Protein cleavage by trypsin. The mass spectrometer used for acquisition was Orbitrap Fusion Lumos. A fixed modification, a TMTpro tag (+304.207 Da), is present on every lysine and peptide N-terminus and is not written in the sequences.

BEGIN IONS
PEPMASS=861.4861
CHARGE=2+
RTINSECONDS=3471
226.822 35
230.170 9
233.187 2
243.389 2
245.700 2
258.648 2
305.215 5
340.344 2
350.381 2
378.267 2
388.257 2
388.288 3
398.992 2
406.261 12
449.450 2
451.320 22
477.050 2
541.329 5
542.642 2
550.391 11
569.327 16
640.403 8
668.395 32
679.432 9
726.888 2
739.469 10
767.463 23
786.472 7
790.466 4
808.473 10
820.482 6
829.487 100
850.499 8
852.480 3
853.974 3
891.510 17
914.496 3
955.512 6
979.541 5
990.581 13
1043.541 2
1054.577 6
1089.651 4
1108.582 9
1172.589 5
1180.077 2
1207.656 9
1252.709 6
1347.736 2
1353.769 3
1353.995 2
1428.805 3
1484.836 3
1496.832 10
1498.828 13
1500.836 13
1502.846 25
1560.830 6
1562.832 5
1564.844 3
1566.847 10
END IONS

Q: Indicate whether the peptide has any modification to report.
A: Yes. To report: oxidation on M5.

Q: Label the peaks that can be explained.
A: 451.32 y_1, 550.39 y_2, 679.43 y_3, 808.47 y_4, 955.51 y_5, 1054.58 y_6, 406.26 b_1, 569.33 b_2, 668.40 b_3, 767.46 b_4, 914.50 b_5, 1043.54 b_6, 1172.59 b_7, 790.47 y_4-H2O, 891.51 y_5-CH4SO, 990.58 y_6-CH4SO, 1089.65 y_7-CH4SO, 1252.71 y_8-CH4SO, 850.50 b_5-CH4SO, 979.54 b_6-CH4SO, 1108.58 b_7-CH4SO, 1207.66 b_8-CH4SO, 378.27 a_1, 541.33 a_2, 640.40 a_3, 739.47 a_4, 829.49 prec-CH4SO++, 852.48 prec-H2O++, 305.22 cleaved tag

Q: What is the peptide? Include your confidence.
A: TYVVM(ox)EEVK
Posterior probability: 0.99

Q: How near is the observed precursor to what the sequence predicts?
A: Theoretical m/z = 861.4856, thus error = +0.6 ppm.

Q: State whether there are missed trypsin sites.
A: It has none.

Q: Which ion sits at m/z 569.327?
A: Ion: b_2. m/z: 569.327. Corresponds to the first 2 residues (TY), charge 1+.

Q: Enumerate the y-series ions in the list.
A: y1, y2, y3, y4, y5 and y6.